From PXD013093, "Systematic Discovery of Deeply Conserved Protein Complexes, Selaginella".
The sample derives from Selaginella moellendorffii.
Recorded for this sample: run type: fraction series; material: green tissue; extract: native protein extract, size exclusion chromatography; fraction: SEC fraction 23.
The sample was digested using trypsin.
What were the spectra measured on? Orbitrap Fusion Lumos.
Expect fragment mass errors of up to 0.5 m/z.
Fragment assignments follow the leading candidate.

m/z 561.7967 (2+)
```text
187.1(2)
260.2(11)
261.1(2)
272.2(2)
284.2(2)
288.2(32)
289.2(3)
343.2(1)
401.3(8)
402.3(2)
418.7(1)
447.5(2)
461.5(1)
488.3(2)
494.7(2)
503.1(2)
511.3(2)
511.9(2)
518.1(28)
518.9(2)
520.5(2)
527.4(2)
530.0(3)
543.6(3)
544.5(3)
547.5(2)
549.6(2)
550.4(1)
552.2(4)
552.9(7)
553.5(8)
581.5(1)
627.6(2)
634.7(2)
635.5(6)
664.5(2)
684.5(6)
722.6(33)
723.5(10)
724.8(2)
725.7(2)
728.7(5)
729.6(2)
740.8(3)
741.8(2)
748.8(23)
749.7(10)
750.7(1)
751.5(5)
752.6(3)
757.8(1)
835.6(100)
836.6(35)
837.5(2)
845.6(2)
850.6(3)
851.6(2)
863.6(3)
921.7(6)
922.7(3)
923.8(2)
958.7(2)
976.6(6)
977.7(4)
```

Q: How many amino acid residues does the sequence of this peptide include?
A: A total of 9 residues.

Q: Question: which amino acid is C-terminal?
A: It is lysine (K).

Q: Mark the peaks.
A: {"y4": 520.5, "y5": 635.5, "y6": 722.6, "y7": 835.6, "b2": 288.2, "b3": 401.3, "b7": 863.6, "b8": 976.6, "y2 or a2": 260.2, "b3 isotope": 402.3, "y6 isotope": 723.5, "y7 isotope": 836.6, "b8 isotope": 977.7}

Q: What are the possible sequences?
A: TWLSDM[Oxidation]ILK (very strong, 99%)

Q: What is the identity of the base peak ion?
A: m/z 835.6, ion y7, the last 7 residues (LSDMILK), charge 1+.

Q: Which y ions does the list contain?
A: y4, y5, y6 and y7.

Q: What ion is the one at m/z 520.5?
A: m/z: 520.5 | Ion: y4 | Description: the last 4 residues (MILK), charge 1+

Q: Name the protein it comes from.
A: Strictosidine synthase conserved region domain-containing protein (SELMODRAFT_136874, D8TCK9), residues 274 to 282.